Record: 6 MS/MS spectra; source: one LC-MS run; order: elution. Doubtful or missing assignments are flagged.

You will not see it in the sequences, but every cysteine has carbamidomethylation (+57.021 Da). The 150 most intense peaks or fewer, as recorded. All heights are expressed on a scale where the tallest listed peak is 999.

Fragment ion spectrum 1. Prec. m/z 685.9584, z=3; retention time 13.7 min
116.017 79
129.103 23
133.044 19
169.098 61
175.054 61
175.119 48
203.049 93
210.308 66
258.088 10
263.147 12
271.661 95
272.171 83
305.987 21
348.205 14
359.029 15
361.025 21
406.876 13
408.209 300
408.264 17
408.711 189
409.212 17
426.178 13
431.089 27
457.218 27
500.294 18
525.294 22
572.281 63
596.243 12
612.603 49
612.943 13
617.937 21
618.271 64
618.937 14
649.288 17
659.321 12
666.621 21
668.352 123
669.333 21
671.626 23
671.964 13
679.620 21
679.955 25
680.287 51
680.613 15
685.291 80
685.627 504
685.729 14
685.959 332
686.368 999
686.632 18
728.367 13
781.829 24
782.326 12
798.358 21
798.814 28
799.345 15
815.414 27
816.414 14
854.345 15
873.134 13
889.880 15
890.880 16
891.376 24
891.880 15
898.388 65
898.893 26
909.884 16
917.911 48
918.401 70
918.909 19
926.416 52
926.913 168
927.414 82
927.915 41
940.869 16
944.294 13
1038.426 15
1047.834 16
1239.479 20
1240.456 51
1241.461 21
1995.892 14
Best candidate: unknown

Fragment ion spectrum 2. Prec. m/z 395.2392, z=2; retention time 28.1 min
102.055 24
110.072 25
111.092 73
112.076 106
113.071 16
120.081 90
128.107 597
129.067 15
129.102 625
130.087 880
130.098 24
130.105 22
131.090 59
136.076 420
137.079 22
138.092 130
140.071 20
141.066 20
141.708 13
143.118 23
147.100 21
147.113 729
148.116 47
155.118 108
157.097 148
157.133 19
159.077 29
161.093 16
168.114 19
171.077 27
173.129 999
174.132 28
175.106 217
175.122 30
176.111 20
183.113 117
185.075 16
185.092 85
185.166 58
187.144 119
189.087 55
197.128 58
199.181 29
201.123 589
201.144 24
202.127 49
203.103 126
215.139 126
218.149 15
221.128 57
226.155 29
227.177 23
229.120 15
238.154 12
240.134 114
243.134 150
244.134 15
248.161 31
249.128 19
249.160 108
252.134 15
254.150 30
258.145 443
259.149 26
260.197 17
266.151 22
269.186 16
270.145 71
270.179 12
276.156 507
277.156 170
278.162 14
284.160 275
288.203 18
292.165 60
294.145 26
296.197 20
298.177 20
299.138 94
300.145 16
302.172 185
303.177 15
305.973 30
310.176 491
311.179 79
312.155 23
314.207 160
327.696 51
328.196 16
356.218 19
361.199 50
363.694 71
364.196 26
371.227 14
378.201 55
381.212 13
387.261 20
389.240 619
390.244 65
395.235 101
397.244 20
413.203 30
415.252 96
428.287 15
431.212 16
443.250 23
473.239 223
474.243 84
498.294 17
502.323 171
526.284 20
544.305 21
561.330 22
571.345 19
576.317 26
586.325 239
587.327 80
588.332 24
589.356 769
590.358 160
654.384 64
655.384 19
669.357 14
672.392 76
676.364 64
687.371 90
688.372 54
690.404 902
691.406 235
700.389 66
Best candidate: VTSIIEK
Confidence: 98%
Assignments: 173.129 = a2; 690.404 = y6; 130.087 = y1-NH3; 589.356 = y5; 147.113 = y1; 129.102 = y1-H2O; 389.240 = y3; 201.123 = b2; 276.156 = y2; 258.145 = y2-H2O; 284.160 = internal TSI-H2O; 691.406 = y6 isotope; 302.172 = internal TSI; 502.323 = y4; 277.156 = y2 isotope; 314.207 = internal SII; 590.358 = y5 isotope; 243.134 = internal IE; 215.139 = internal IE-CO; 183.113 = b2-H2O; 415.252 = internal TSII; 672.392 = y6-H2O; 270.145 = b3-H2O; 390.244 = y3 isotope; 131.090 = y1-NH3 isotope; 189.087 = internal TS; 202.127 = b2 isotope; 148.116 = y1 isotope; 199.181 = internal II-CO; 174.132 = a2 isotope; 171.077 = internal TS-H2O; 259.149 = y2-H2O isotope; 102.055 = immonium E; 443.250 = internal SIIE; 227.177 = internal II; 130.105 = y1-H2O isotope; 296.197 = internal SII-H2O; 356.218 = internal IIE; 571.345 = y5-H2O; 161.093 = internal TS-CO; 303.177 = internal TSI isotope; 278.162 = y2 2nd isotope; 371.227 = y3-H2O

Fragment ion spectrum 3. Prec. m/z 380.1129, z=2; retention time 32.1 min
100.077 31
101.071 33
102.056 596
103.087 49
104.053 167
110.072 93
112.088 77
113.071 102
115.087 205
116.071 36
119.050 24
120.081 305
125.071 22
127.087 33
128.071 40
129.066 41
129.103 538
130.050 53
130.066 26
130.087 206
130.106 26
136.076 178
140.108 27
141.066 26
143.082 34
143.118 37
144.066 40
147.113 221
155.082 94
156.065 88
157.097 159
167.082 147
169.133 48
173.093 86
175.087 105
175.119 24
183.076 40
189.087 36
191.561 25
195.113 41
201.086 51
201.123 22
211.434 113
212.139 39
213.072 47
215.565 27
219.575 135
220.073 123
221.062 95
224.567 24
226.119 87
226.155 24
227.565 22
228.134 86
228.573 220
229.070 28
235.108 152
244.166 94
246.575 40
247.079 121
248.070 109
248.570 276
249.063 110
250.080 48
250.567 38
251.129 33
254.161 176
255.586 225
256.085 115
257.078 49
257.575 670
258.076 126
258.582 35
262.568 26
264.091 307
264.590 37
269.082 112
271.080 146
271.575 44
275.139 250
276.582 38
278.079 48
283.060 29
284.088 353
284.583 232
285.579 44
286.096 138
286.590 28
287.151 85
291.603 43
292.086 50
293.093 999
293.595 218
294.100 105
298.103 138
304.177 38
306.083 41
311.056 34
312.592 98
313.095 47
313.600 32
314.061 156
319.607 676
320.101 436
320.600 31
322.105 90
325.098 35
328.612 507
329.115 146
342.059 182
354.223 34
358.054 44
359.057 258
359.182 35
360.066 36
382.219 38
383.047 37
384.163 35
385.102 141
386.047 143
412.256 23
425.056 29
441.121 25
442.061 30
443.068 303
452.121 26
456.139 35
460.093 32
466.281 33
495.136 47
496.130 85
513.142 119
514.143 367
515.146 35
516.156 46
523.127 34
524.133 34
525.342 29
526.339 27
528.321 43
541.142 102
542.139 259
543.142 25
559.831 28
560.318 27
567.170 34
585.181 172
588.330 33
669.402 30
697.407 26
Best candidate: not identified

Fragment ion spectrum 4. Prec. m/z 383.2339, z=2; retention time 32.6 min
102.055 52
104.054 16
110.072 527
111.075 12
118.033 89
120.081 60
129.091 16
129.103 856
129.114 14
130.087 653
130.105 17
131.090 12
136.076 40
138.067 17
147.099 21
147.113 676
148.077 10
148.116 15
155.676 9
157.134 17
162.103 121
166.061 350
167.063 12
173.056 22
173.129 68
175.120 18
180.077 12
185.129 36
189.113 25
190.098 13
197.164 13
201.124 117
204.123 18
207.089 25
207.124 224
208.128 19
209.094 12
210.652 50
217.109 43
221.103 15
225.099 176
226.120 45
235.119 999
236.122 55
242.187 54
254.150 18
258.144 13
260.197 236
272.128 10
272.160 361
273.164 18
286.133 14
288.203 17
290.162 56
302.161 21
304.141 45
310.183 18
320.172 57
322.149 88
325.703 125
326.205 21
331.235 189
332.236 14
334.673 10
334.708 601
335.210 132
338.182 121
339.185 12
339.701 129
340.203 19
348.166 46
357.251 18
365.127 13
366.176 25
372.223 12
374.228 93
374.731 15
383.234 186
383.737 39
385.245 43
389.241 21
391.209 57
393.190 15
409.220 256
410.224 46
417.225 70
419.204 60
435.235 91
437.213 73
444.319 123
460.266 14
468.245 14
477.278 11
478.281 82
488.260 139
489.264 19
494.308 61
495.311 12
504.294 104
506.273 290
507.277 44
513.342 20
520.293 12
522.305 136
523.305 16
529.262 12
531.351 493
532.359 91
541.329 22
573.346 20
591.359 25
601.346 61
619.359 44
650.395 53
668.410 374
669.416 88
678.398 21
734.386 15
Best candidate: not identified

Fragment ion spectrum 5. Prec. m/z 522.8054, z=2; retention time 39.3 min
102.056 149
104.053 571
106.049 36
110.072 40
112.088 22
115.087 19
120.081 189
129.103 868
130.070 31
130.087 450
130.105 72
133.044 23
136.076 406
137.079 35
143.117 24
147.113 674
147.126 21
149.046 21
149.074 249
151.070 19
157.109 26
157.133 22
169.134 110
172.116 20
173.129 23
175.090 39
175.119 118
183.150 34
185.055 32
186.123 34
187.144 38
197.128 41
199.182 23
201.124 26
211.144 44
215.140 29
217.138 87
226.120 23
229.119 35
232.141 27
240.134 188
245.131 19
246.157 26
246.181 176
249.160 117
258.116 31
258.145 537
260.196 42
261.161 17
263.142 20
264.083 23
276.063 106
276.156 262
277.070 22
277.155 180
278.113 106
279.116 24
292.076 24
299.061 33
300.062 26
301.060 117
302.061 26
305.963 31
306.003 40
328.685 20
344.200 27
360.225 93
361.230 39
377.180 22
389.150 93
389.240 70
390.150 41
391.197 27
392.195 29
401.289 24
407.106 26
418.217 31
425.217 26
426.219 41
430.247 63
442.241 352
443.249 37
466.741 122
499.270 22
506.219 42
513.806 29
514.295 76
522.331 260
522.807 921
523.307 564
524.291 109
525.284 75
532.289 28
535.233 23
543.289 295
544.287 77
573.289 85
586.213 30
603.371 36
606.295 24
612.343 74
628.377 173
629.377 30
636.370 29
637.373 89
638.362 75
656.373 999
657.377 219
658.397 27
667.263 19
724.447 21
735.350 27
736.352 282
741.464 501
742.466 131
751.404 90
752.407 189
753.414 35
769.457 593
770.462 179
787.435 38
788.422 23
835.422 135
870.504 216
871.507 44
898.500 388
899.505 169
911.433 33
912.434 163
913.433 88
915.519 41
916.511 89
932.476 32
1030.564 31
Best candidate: RGIDTLIEK
Confidence: 80%
Assignments: 656.373 = b6; 522.807 = precursor 2+; 129.103 = y1-H2O; 147.113 = y1; 769.457 = b7; 523.307 = precursor 2+ isotope; 258.145 = y2-H2O; 741.464 = a7; 130.087 = y1-NH3; 898.500 = b8; 442.241 = b4; 543.289 = b5; 276.156 = y2; 657.377 = b6 isotope; 870.504 = a8; 770.462 = b7 isotope; 628.377 = a6; 899.505 = b8 isotope; 102.056 = immonium E; 742.466 = a7 isotope; 514.295 = precursor-NH3 2+; 638.362 = b6-H2O; 525.284 = b5-H2O; 130.105 = y1-H2O isotope; 389.240 = y3; 871.507 = a8 isotope; 197.128 = internal TL-H2O; 187.144 = internal TL-CO; 443.249 = internal IDTL; 603.371 = y5; 229.119 = internal ID; 629.377 = a6 isotope; 215.140 = internal TL; 513.806 = precursor-H2O 2+; 201.124 = internal ID-CO; 425.217 = b4-NH3; 112.088 = immonium R-NH3; 263.142 = b5-H2O 2+

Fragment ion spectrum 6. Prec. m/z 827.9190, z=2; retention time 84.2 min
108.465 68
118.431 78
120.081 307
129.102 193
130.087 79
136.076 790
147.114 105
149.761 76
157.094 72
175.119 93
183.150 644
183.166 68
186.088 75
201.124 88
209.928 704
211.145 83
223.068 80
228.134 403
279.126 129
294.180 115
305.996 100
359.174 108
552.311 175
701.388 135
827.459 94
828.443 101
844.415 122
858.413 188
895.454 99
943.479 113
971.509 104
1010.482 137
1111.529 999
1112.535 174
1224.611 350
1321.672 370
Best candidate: unassigned

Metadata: This one is from Clostridioides difficile 630. Recorded for this sample: strain: 630; material: spores; extract: total spore proteins, urea 8 M. The enzyme used for digestion was trypsin. Peptides were fragmented with HCD and the spectra were recorded on Q Exactive HF.